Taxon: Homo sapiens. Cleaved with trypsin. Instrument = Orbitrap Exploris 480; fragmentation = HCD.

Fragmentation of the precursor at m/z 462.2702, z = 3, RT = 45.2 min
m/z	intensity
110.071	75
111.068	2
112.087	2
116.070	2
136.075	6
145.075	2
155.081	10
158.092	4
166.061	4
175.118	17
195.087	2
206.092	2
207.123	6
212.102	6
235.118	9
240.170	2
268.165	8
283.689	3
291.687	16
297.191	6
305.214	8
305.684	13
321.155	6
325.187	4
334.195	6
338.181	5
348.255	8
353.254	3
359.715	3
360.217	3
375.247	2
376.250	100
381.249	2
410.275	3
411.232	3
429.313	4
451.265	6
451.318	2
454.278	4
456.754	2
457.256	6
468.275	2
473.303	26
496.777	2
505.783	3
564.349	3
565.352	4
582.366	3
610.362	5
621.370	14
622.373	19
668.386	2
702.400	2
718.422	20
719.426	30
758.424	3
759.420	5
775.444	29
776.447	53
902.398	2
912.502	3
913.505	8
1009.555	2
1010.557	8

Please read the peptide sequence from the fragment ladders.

The uncharged mass of the precursor at m/z 462.2702 (3+) is 1383.789 Da.

Start at 19.018 (water plus a proton) and follow the y series from the C-terminus:
y1 175.118: +156.100 = R
y2 338.181: +163.063 = Y
y3 451.265: +113.084 = L/I
y4 564.349: +113.084 = L/I
y5 621.370: +57.021 = G
y6 718.422: +97.052 = P
y7 775.444: +57.022 = G
y8 912.502: +137.058 = H
y9 1009.555: +97.053 = P
Step from the final y ion to the whole peptide (MH+): 375.24 = A with the terminal +304.21

b ions in order from the N-terminus, measured from a proton (1.007):
b1 376.250: +375.243 = A with the terminal +304.21
b2 473.303: +97.053 = P
b3 610.362: +137.059 = H

Matched to (+304.21)-APHGPGLIYR, 1383.795 Da calc. Caveat: nothing in these steps tells L from I.

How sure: almost certain
Matched peaks: y1+ = 175.118, y2+ = 338.181, y3+ = 451.265, y4+ = 564.349, y5+ = 621.370, y6+ = 718.422, y6++ = 359.715, y7+ = 775.444, y8+ = 912.502, y8++ = 456.754, y9+ = 1009.555, b1+ = 376.250, b2+ = 473.303, b3+ = 610.362, b3++ = 305.684, b4++ = 334.195, b6++ = 411.232, y1-NH3+ = 158.092, y2-NH3+ = 321.155, y7-NH3+ = 758.424, b4-H2O++ = 325.187, a1+ = 348.255, a3+ = 582.366, internal-GP = 155.081, internal-HG = 195.087, internal-PH-CO = 207.123, internal-GPG = 212.102, internal-PH = 235.118, internal-PGL = 268.165, internal-PGLI = 381.249, imm. H = 110.071, imm. R-NH3 = 112.087, imm. Y = 136.075, tag ion = 305.214